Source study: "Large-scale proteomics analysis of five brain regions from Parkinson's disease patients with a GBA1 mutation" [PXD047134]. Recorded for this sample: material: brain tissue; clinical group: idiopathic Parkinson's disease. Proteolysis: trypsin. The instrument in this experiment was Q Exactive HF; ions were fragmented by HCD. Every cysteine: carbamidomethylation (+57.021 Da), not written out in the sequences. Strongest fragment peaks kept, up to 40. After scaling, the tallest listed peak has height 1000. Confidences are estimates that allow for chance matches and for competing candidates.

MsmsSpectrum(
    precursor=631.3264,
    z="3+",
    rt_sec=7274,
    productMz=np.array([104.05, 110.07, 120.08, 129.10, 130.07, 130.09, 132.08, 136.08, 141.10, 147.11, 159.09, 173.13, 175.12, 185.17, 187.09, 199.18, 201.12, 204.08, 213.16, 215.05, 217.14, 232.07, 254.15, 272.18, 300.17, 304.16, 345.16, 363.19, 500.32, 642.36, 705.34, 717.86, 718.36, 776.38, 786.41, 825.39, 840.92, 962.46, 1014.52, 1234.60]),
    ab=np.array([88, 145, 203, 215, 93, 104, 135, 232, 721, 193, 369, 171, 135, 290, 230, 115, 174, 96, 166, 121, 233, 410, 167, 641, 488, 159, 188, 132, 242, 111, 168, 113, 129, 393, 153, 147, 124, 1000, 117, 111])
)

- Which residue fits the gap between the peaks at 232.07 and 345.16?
  The two peaks differ by 113.09; this matches leucine or isoleucine (L/I), residue mass 113.08.

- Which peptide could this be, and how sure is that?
  ACLISLGYDIGNDPQKK (confident)

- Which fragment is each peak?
  147.11 y1, 500.32 y4, 786.41 y7, 1014.52 y9, 1234.60 y11, 717.86 y13 2+, 232.07 b2, 345.16 b3, 129.10 y1-H2O, 130.09 y1-NH3, 204.08 a2, 136.08 Imm-Y, 718.36 y13 2+ M+1
Likely co-fragmented peptide: LWWADQVSEK (2+), giving 300.17 b2, 363.19 y3, 705.34 y6, 776.38 y7, 962.46 y8